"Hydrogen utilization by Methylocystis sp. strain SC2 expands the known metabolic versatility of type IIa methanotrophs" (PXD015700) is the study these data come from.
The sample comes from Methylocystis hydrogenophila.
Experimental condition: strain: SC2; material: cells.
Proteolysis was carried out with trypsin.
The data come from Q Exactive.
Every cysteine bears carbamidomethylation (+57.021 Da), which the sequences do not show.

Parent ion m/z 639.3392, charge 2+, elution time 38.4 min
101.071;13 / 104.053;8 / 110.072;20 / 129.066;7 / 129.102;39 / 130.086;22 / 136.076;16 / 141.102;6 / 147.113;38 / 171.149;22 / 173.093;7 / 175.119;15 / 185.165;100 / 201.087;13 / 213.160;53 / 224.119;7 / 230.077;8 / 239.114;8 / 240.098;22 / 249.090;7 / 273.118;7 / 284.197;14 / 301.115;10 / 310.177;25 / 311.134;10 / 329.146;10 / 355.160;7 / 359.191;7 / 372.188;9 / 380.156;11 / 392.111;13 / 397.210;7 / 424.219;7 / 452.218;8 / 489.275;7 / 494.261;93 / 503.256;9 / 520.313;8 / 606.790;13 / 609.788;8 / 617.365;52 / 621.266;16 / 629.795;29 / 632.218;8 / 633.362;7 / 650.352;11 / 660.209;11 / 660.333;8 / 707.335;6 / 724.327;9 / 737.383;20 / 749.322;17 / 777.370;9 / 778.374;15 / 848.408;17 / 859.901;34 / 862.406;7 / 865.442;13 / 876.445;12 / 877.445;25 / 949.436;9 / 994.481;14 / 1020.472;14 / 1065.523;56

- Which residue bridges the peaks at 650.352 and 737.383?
  Subtraction gives 87.031, which matches the residue mass of serine (S) (87.032).

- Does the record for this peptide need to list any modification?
  No, there is none to report.

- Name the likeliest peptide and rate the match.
  * VIAEQSGVPSYK: secure

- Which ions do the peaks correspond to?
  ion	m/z
y1	147.113
y2	310.177
y3	397.210
y4	494.261
y6	650.352
y7	737.383
y8	865.442
y9	994.481
y10	1065.523
b2	213.160
b3	284.197
y1-H2O	129.102
y1-NH3	130.086
y8-NH3	848.408
y8-H2O²⁺	424.219
a2	185.165
internal-AE-CO	173.093
internal-AE	201.087
internal-QSG	273.118
internal-AEQ-H2O	311.134
internal-AEQ	329.146
internal-QSGV	372.188
immonium Q	101.071
immonium Y	136.076
Likely also present: M(ox)EDMHPPLYK (2+, m/z 638.78): b3 392.111, y4 520.313, y5 617.365, b5 660.209